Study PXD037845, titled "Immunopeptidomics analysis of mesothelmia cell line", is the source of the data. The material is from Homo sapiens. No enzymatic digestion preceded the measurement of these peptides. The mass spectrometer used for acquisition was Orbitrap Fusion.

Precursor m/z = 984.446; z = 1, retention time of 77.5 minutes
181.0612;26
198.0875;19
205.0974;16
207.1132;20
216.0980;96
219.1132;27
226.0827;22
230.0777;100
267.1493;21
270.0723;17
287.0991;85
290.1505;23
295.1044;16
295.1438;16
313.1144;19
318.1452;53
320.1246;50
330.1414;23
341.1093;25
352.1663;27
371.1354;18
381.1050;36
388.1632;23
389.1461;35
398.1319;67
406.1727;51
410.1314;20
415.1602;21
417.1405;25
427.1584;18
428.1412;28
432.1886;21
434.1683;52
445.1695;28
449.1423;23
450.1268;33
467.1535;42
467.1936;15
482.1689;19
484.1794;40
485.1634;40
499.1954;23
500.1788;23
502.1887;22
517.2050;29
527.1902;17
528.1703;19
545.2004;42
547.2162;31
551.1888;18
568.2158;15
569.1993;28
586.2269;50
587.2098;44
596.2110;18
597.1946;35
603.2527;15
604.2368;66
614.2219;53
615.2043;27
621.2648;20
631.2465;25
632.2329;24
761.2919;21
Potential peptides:
* SQNDGFFAV [0.98]
Elemental formula: C44H61N11O15 | Matched intensity: 17% | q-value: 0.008 | Protein's organism: Homo sapiens | Precursor neutral mass: 983.439 Da
Fragment assignments: b2 216.0980 | b3 330.1414 | b4 445.1695 | b5 502.1887 | b4-H2O 427.1584 | b4-NH3 428.1412 | b5-H2O 484.1794 | b5-NH3 485.1634 | b6-H2O 631.2465 | b6-NH3 632.2329